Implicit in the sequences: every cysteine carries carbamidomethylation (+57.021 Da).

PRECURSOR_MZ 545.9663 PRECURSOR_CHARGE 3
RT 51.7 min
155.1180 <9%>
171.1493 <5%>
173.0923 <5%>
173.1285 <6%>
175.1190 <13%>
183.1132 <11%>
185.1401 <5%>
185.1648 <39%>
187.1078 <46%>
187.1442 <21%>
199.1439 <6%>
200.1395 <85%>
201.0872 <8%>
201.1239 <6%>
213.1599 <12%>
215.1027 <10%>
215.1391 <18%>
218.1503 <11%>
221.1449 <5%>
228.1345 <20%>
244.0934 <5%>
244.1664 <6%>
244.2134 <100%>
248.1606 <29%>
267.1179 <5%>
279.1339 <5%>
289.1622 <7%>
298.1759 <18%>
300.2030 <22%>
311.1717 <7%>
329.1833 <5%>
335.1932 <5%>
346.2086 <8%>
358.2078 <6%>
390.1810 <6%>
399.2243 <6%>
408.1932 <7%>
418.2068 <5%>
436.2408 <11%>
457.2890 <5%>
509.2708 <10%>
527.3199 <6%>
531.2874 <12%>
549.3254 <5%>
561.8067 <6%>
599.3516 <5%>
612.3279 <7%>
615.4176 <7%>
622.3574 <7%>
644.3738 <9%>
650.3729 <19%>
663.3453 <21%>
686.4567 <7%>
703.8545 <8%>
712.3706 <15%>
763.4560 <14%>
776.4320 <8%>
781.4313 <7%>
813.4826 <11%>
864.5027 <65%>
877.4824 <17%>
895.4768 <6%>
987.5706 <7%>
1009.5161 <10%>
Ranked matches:
1. IVAETLNNHILENR, 99%
Molecular formula: C70H118N22O23 | Theoretical neutral mass: 1634.8740 Da | Precursor error: +1.9 ppm | Explained intensity: 17% | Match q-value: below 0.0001 | From protein: Nucleolar phosphoprotein Nopp34, putative (EHI_068680, C4LU58) | Protein positions: 76-89 | Taxon: Entamoeba histolytica | Measured neutral mass: 1634.877 Da | Order taken from the database: I1-V2, A3-E4
Peak annotations:
* 175.12 = y1
* 185.16 = a2
* 213.16 = b2
* 289.16 = y2
* 418.21 = y3
* 531.29 = y4
* 561.81 = y9++
* 612.33 = y10++
* 644.37 = y5
* 703.85 = y12-NH3++
* 712.37 = y12++
* 781.43 = y6
* 895.48 = y7
* 1009.52 = y8
Looks chimeric with: NITITITSTK, 2+, precursor 546.32. Ions: b2 228.13, y2 248.16, b3 329.18, y3 335.19, y4 436.24, y5 549.33, y6 650.37, y7 763.46, y8 864.50

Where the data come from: Source organism: Entamoeba histolytica HM-1:IMSS. Experimental condition: strain: HM-1:IMSS; material: trophozoites; genotype: empty vector (pEhEx-HA mock); treatment: DSP crosslinking; medium: BIS medium; extract: anti-HA co-immunoprecipitation eluate. The protease used was trypsin. Instrument used: Orbitrap Fusion Lumos.